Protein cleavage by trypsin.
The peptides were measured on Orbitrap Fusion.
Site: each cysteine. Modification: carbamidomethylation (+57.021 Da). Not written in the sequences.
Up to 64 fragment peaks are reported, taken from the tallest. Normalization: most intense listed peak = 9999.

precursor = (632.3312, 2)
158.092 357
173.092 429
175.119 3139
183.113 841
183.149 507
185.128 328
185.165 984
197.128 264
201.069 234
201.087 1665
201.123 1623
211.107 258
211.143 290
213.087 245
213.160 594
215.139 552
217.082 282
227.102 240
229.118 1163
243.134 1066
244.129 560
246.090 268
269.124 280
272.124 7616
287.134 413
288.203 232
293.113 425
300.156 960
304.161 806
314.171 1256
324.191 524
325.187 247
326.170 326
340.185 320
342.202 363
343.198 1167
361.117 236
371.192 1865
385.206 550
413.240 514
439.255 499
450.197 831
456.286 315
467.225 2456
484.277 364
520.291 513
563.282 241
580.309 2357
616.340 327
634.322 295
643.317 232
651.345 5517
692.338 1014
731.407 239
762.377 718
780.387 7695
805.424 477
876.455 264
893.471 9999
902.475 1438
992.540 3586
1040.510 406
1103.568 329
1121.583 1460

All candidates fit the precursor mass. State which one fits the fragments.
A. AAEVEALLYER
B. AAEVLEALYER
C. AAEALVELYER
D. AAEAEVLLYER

Candidate B. Per candidate, the matched b and y ions number 9 for A, 12 for B, 7 for C and 7 for D.

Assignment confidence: near certain, 99%
What each peak is:
  175.119 y1
  304.161 y2
  467.225 y3
  580.309 y4
  651.345 y5
  780.387 y6
  893.471 y7
  992.540 y8
  1121.583 y9
  272.124 b3
  371.192 b4
  484.277 b5
  158.092 y1-NH3
  287.134 y2-NH3
  450.197 y3-NH3
  563.282 y4-NH3
  634.322 y5-NH3
  762.377 y6-H2O
  1103.568 y9-H2O
  244.129 a3
  343.198 a4
  173.092 internal AE-CO
  185.128 internal AL
  185.165 internal VL-CO
  201.087 internal AE
  201.123 internal EV-CO
  211.107 internal EV-H2O
  213.160 internal VL
  215.139 internal LE-CO
  229.118 internal EV
  243.134 internal LE
  293.113 internal YE
  300.156 internal AEV
  314.171 internal LEA
  324.191 internal EVL-H2O
  342.202 internal EVL
  413.240 internal AEVL
Likely also present: MNDPIGDMLTR/2 at m/z 631.80, with b2 246.090, b3 361.117, y4 520.291, y6 692.338, y7 805.424, y8 902.475